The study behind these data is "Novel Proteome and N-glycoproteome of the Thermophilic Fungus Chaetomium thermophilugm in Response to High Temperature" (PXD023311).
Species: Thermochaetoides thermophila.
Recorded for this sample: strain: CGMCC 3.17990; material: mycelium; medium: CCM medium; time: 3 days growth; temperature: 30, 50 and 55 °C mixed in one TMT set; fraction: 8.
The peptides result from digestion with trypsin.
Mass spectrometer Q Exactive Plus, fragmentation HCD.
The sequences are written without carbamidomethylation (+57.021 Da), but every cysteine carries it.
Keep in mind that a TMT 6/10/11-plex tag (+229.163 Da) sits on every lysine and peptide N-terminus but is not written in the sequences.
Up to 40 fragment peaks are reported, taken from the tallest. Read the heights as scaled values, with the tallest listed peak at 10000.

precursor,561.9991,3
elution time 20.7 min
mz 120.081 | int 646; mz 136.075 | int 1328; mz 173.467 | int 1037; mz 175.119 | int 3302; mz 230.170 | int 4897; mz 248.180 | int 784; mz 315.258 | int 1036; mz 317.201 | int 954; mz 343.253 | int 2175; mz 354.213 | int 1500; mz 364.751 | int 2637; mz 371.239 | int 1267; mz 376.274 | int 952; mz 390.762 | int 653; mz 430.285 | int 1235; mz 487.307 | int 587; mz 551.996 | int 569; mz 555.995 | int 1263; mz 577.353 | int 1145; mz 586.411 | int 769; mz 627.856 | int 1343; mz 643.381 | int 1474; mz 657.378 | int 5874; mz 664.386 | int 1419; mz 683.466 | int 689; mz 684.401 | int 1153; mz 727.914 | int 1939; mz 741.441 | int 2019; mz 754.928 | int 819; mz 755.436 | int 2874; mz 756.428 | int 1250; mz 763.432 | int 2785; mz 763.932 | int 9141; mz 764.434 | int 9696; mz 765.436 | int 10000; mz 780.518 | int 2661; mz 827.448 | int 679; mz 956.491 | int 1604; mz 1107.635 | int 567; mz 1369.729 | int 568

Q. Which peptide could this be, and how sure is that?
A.
1. SIFSYEKPVR (99%)

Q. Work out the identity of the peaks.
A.
657.378: b7++
230.170: tag ion
175.119: y1+
755.436: b9++
364.751: y4++
956.491: b6+
354.213: y3-NH3+
664.386: b4+
627.856: y8++
136.075: immonium Y
371.239: y3+
555.995: precursor-H2O+++
430.285: b2+
684.401: y9++
577.353: b3+
317.201: b1+
827.448: b5+
120.081: immonium F
1107.635: y7+

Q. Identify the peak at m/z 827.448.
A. m/z 827.448 is labelled b5+, which refers to the first 5 residues (SIFSY), charge 1+.

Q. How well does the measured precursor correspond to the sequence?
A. Error -0.4 ppm vs. calculated m/z 561.9993.

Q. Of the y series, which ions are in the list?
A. y1, y3, y4, y7, y8 and y9.